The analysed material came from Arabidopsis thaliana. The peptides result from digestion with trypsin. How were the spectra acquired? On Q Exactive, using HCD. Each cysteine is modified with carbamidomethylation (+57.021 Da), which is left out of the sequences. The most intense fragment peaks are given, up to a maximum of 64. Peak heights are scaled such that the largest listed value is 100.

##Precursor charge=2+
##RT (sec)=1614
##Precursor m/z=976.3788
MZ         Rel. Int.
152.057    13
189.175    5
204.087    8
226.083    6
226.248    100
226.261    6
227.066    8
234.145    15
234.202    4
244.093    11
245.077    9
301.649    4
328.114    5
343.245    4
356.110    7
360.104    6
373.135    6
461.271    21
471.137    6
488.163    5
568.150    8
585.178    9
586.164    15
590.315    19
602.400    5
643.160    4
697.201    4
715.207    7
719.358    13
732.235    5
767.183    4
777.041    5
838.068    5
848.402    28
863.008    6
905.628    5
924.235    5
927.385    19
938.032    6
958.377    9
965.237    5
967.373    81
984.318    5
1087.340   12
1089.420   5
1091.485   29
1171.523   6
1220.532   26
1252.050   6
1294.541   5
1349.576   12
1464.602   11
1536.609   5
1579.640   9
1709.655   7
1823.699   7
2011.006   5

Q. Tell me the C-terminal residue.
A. Lysine, i.e. K.

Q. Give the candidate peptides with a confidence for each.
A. QDEDDEENEEEEGGLSK
Match confidence: almost certain

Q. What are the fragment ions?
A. b2-H2O+ (226.083), b2-NH3+ (227.066), y2+ (234.145), b2+ (244.093), int. DE (245.077), b3-NH3+ (356.110), int. DED (360.104), b3+ (373.135), y5+ (461.271), b4-NH3+ (471.137), b4+ (488.163), b5-H2O+ (585.178), b5-NH3+ (586.164), y6+ (590.315), b6-NH3+ (715.207), y7+ (719.358), b6+ (732.235), y8+ (848.402), prec-H2O++ (967.373), b9-NH3+ (1087.340), y10+ (1091.485), y11+ (1220.532), y12+ (1349.576), y13+ (1464.602), y14+ (1579.640), y16+ (1823.699)

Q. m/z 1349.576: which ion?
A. Ion: y12+. m/z: 1349.576. Corresponds to the last 12 residues (EENEEEEGGLSK), charge 1+.

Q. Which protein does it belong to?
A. Transcription initiation factor IIF subunit alpha (RAP74, Q9SU25), residues 323 to 339; the same sequence is also encoded elsewhere (other genes: 4).

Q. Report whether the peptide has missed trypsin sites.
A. None.